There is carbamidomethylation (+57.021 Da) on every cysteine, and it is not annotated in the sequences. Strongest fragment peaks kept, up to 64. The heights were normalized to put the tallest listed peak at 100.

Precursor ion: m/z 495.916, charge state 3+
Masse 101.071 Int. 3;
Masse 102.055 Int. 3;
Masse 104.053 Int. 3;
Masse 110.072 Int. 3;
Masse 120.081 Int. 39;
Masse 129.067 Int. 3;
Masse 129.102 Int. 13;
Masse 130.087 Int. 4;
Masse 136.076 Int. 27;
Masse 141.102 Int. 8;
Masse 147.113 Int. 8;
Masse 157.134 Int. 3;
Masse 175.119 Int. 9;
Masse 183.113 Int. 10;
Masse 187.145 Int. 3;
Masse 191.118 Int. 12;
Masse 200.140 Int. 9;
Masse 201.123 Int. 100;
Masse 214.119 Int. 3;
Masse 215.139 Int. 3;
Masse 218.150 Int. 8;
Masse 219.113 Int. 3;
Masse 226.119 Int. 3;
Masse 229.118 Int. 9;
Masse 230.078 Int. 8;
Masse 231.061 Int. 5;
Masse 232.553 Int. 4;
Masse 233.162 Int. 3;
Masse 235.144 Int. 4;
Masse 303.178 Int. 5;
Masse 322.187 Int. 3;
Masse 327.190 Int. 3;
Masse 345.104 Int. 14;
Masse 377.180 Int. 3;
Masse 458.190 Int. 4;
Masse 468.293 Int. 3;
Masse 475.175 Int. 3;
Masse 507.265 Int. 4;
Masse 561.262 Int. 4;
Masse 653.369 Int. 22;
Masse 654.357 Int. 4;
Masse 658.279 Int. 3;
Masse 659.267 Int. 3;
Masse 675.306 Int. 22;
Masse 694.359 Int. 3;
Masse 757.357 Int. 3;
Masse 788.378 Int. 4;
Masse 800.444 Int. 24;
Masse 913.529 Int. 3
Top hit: DLDDNLFGQHLAK
Posterior probability: 99%
Elemental formula: C65H100N18O22
Calculated mass: 1484.7260 Da
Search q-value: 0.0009
Species: Homo sapiens
Order not fixed by the main ion series: D1-L2, D3-N5, G8-Q9, H10-L11
Assigned peaks:
Masse 101.071 Int. 3 (Imm-Q);
Masse 102.055 Int. 3 (?);
Masse 104.053 Int. 3 (?);
Masse 110.072 Int. 3 (Imm-H);
Masse 120.081 Int. 39 (Imm-F);
Masse 129.067 Int. 3 (?);
Masse 129.102 Int. 13 (y1-18);
Masse 130.087 Int. 4 (y1-17);
Masse 136.076 Int. 27 (?);
Masse 141.102 Int. 8 (?);
Masse 147.113 Int. 8 (y1);
Masse 157.134 Int. 3 (?);
Masse 175.119 Int. 9 (?);
Masse 183.113 Int. 10 (?);
Masse 187.145 Int. 3 (?);
Masse 191.118 Int. 12 (?);
Masse 200.140 Int. 9 (y2-18);
Masse 201.123 Int. 100 (a2);
Masse 214.119 Int. 3 (?);
Masse 215.139 Int. 3 (?);
Masse 218.150 Int. 8 (y2);
Masse 219.113 Int. 3 (?);
Masse 226.119 Int. 3 (?);
Masse 229.118 Int. 9 (b2);
Masse 230.078 Int. 8 (internal DN);
Masse 231.061 Int. 5 (internal DD);
Masse 232.553 Int. 4 (?);
Masse 233.162 Int. 3 (?);
Masse 235.144 Int. 4 (?);
Masse 303.178 Int. 5 (?);
Masse 322.187 Int. 3 (internal HLA);
Masse 327.190 Int. 3 (y6(2+));
Masse 345.104 Int. 14 (internal DDN);
Masse 377.180 Int. 3 (?);
Masse 458.190 Int. 4 (internal LDDN);
Masse 468.293 Int. 3 (y4);
Masse 475.175 Int. 3 (?);
Masse 507.265 Int. 4 (?);
Masse 561.262 Int. 4 (?);
Masse 653.369 Int. 22 (y6);
Masse 654.357 Int. 4 (?);
Masse 658.279 Int. 3 (?);
Masse 659.267 Int. 3 (?);
Masse 675.306 Int. 22 (?);
Masse 694.359 Int. 3 (?);
Masse 757.357 Int. 3 (?);
Masse 788.378 Int. 4 (?);
Masse 800.444 Int. 24 (y7);
Masse 913.529 Int. 3 (y8)

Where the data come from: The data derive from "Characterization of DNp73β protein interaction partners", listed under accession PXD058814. Sample from Homo sapiens. Co-IP eluted from Sepharose beads in SDS/DTT; reduction, alkylation, SP3 bead clean-up and overnight trypsin digestion; peptides separated on Ultimate 3000 nanoLC and analysed by data-dependent acquisition on Q Exactive instruments. Digest: trypsin. The peptide ions were fragmented by HCD; the mass spectrometer was Q Exactive HF.